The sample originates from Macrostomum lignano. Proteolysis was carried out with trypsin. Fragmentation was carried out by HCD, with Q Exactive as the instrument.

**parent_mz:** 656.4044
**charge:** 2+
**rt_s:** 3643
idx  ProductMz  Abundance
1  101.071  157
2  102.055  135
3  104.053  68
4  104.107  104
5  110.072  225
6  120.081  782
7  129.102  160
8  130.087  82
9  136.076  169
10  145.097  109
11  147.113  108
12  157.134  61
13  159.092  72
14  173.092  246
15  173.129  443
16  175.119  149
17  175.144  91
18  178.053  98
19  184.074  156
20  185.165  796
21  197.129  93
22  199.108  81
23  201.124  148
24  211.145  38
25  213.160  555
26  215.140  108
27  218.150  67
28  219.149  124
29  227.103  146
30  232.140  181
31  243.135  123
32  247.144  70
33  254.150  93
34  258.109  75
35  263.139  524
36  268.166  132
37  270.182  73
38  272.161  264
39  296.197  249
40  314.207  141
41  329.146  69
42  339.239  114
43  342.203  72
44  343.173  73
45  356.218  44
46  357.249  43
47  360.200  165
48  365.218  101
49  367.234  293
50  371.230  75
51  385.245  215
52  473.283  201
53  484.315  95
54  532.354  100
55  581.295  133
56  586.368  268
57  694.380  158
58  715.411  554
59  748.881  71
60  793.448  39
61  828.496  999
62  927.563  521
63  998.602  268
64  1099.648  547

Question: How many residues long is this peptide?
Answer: Residue count: 12.

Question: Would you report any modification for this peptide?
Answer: No reportable modification.

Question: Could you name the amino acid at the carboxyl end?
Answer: R (arginine).

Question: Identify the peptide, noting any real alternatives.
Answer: VLTAVIELLQGR
Match confidence: confident, 99%

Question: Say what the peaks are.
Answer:
175.119  y1
232.140  y2
360.200  y3
473.283  y4
586.368  y5
715.411  y6
828.496  y7
927.563  y8
998.602  y9
1099.648  y10
213.160  b2
314.207  b3
385.245  b4
484.315  b5
343.173  y3-NH3
296.197  b3-H2O
367.234  b4-H2O
185.165  a2
357.249  a4
145.097  internal-TA-CO
173.092  internal-TA
197.129  internal-LT-H2O
215.140  internal-LT
243.135  internal-IE
254.150  internal-TAV-H2O
272.161  internal-TAV
342.203  internal-VIE
356.218  internal-IEL
101.071  Imm-Q
102.055  Imm-E

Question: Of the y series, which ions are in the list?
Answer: y1, y2, y3, y4, y5, y6, y7, y8, y9 and y10.

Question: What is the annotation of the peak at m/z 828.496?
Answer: Assignment for m/z 828.496: y7, i.e. the last 7 residues (IELLQGR), charge 1+.

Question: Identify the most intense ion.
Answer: m/z 828.496: y7, the last 7 residues (IELLQGR), charge 1+.

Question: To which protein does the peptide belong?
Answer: Calmodulin (A0A1I8HMP7), residues 280 to 291; the same sequence is also encoded elsewhere (other genes: 3).